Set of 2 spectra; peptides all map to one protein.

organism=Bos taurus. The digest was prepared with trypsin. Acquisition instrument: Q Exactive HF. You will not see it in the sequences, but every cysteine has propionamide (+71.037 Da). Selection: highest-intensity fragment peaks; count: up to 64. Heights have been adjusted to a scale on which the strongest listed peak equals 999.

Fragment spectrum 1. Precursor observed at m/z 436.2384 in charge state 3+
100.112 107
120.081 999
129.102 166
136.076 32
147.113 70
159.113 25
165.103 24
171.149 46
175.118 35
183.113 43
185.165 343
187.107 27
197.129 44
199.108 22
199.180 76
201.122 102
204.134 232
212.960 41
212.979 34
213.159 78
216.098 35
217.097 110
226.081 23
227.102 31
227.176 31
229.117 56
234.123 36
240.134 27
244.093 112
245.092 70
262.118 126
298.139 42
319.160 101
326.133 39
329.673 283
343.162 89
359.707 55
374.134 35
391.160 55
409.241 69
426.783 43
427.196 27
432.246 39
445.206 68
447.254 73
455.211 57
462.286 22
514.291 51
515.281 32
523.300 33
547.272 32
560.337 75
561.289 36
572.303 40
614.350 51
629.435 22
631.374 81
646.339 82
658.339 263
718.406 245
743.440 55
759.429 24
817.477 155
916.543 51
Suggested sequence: FNEVVSALKDGK (firm, 99%)
Peak assignments:
y1	147.113
y2	204.134
y3	319.160
y4	447.254
y5	560.337
y6	631.374
y7	718.406
y7 2+	359.707
y8	817.477
y8 2+	409.241
y9	916.543
y10 2+	523.300
b2	262.118
b3	391.160
y1-H2O	129.102
y2-NH3	187.107
y6-NH3	614.350
y10-H2O 2+	514.291
b2-NH3	245.092
b3-NH3	374.134
a2	234.123
int. EV-CO	201.122
int. NE-CO	216.098
int. NE-H2O	226.081
int. EV	229.117
int. NE	244.093
int. NEV	343.162
immonium F	120.081

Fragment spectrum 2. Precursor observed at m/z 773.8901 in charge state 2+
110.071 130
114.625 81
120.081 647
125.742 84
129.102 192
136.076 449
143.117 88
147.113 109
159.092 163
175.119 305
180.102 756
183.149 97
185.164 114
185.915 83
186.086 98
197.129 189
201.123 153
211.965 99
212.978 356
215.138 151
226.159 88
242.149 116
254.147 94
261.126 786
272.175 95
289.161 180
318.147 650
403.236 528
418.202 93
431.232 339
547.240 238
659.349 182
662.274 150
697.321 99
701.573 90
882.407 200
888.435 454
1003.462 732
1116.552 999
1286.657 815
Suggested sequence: LM(ox)GILDILDEENR (firm, 99%)
Peak assignments:
y1	175.119
y2	289.161
y3	418.202
y4	547.240
y5	662.274
y7	888.435
y8	1003.462
y9	1116.552
y11	1286.657
b2	261.126
b3	318.147
b4	431.232
b6	659.349
b2-CH4SO	197.129
a4	403.236

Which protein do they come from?
Unconventional myosin-VI (MYO6, E1BPK6).

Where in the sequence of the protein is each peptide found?
LMGILDILDEENR (522-534), FNEVVSALKDGK (853-864).

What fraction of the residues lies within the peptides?
25 of 1295 residues (2%).